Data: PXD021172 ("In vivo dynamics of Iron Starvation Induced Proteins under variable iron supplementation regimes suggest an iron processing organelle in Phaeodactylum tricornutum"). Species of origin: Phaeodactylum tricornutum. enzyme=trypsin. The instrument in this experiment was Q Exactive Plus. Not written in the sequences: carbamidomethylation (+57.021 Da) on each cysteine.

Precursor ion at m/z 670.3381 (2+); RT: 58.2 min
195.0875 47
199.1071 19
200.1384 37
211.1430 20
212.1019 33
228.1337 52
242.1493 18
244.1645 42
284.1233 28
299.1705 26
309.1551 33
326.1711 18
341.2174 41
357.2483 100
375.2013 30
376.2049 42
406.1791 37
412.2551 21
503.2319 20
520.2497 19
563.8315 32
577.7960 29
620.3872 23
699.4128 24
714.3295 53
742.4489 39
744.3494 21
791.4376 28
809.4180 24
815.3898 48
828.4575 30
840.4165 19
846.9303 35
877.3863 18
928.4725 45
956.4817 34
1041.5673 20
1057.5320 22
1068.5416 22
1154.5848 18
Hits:
1. ANPTFSFFSPPK [99%]
Precursor error: +0.6 ppm
Explained intensity: 17%
Cleavages seen: 6 of 11
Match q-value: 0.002
Organism: Phaeodactylum tricornutum
Order not fixed by the main ion series: A1-N2, S6-S9, P11-K12
Peak identities: 244.1645 [y2]; 341.2174 [y3]; 577.7960 [y10^2]; 809.4180 [y7]; 956.4817 [y8]; 1057.5320 [y9]; 1154.5848 [y10]